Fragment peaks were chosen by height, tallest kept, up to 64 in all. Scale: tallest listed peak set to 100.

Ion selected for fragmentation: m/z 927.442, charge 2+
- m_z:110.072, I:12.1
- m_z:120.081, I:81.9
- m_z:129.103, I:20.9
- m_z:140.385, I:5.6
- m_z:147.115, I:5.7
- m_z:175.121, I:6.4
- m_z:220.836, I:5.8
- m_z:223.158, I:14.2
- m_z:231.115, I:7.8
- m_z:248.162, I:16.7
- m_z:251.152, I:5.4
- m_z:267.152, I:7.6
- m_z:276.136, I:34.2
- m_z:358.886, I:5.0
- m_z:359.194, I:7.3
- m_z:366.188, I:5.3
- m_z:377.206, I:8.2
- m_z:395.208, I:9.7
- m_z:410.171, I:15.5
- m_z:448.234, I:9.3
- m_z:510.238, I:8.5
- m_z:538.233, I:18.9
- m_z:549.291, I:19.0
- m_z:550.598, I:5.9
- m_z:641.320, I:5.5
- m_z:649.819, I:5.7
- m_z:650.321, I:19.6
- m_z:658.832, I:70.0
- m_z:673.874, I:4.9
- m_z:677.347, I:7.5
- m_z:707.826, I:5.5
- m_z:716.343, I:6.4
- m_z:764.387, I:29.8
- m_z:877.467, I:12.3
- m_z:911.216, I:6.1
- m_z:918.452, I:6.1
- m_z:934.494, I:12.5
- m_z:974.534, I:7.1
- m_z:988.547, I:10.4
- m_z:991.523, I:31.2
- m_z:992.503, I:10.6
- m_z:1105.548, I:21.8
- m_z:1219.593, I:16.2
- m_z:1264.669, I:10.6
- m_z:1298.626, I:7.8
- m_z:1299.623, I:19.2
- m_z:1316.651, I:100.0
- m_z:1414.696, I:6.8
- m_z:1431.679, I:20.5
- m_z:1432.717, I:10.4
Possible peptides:
1. AGFFDPNNGGLSQTAETK, probability 0.99
Chemical formula: C80H120N22O29; Calculated mass: 1852.8592 Da; Intensity explained: 78%; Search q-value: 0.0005; Protein: Uncharacterized protein (DEACI_0266, A0A8S0X2Z7); Position in protein: 134-151; Organism: Acididesulfobacillus acetoxydans; Neutral mass: 1852.869 Da; Peptide ends: one end was not made by the enzyme; Order not shown by the fragments: A1-F3, T14-A15
Peak assignments: 1316.65 y13; 120.08 immonium F; 658.83 y13++; 276.14 b3; 991.52 y10; 764.39 y7; 1105.55 y11; 129.10 y1-H2O; 1431.68 y14; 650.32 y13-NH3++; 1299.62 y13-NH3; 549.29 y5; 538.23 b5; 248.16 y2; 1219.59 y12; 410.17 internal-FFD; 934.49 y9; 877.47 y8; 510.24 a5; 377.21 y3; 1298.63 y13-H2O; 677.35 y6; 359.19 y3-H2O; 716.34 y14++; 147.12 y1; 649.82 y13-H2O++; 707.83 y14-NH3++

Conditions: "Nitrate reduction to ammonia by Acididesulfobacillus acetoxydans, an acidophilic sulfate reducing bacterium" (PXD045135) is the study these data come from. In terms of species, the sample is from Acididesulfobacillus acetoxydans. Experimental condition: strain: DSM 29876; material: cells; medium: anoxic basal medium with glycerol and yeast extract; time: mid-exponential phase; treatment: nitrate as electron acceptor (20 mM nitrate). The peptides result from digestion with trypsin. Acquisition details: instrument Orbitrap Exploris 480, fragmentation HCD.